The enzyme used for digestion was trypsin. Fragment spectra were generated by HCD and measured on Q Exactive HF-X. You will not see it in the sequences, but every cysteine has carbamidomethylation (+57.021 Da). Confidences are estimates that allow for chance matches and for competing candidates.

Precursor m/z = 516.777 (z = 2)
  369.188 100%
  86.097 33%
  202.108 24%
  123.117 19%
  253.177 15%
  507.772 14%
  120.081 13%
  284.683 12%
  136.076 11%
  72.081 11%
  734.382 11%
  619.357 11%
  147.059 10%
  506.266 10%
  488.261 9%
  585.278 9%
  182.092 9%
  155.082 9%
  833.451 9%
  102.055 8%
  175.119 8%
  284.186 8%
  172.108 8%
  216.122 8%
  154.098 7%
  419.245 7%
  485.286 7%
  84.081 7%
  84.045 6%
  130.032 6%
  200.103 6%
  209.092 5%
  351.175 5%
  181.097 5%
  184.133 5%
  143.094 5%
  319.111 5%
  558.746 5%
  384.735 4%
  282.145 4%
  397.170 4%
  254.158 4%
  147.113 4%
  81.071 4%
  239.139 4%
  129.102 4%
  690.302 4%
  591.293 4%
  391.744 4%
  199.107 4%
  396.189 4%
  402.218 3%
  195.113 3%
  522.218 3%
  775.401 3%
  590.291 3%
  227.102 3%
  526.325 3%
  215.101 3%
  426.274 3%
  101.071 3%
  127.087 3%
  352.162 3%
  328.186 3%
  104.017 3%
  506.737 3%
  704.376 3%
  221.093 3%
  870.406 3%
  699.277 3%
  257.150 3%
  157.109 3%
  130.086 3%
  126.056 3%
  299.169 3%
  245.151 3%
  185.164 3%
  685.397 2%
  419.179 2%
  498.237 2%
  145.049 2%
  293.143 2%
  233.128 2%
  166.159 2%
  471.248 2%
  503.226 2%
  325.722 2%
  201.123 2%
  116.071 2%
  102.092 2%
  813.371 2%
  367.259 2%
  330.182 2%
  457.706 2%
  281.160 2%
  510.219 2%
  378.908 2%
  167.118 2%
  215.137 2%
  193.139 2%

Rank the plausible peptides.
QAVDLSPFR
Probability correct: 99%
Runners-up: none close

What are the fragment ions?
imm(V) (72.08), imm(Q-NH3) (84.05), imm(L/I) (86.10), a1 (101.07), imm(F) (120.08), y1-H2O (157.11), a2 (172.11), y1 (175.12), b2-H2O (182.09), b2 (200.10), b3-H2O (281.16), b3-NH3 (282.15), b3 (299.17), VDL internal (328.19), b4-H2O (396.19), b4-NH3 (397.17), y3-NH3 (402.22), y3 (419.25), y4-H2O (488.26), precursor-H2O^2 (507.77), y5 (619.36), y6 (734.38), y7 (833.45)